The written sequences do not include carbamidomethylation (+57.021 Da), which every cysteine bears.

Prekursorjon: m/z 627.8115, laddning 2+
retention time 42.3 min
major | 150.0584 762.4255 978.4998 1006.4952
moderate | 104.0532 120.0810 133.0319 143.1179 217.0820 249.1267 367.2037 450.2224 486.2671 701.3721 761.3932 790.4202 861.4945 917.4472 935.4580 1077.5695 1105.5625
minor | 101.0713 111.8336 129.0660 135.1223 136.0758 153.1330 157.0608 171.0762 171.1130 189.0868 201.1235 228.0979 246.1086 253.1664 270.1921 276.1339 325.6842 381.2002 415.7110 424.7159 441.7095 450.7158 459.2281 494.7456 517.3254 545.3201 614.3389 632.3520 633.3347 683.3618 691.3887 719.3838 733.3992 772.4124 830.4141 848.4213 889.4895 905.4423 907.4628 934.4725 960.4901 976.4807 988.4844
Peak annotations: Imm-Q (101.0713) | Imm-M (104.0532) | Imm-F (120.0810) | int(AV-CO) (143.1179) | y1 (150.0584) | int(AV) (171.1130) | a2 (189.0868) | b2 (217.0820) | int(SSA-H2O) (228.0979) | int(SSA) (246.1086) | y2 (249.1267) | int(LR) (270.1921) | int(FQ) (276.1339) | b6^2 (381.2002) | b7-H2O^2 (415.7110) | b7^2 (424.7159) | b8-H2O^2 (459.2281) | b4 (486.2671) | b9-H2O^2 (494.7456) | int(LRFQ) (545.3201) | b5 (633.3347) | a6 (733.3992) | b6 (761.3932) | b7-H2O (830.4141) | b7 (848.4213) | a8 (907.4628) | b8-H2O (917.4472) | b8 (935.4580) | a9 (978.4998) | b9-H2O (988.4844) | b9 (1006.4952) | a10 (1077.5695) | b10 (1105.5625)
Top hit: TDLRFQSSAVM
Posterior probability: 99%
Elemental formula: C53H87N15O18S
Calculated monoisotopic mass: 1253.6074 Da
Matched intensity: 66%
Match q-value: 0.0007
Precursor neutral mass: 1253.608 Da
Stretches of unproven order: T1-D2, L3-R4

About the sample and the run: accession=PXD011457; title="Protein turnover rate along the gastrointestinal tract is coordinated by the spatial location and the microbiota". Sample origin: Mus musculus. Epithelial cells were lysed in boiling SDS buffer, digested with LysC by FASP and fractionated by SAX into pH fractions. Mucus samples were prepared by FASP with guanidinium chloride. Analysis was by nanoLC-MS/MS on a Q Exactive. Conditions of this sample: treatment: germ-free. Peptides were fragmented with HCD.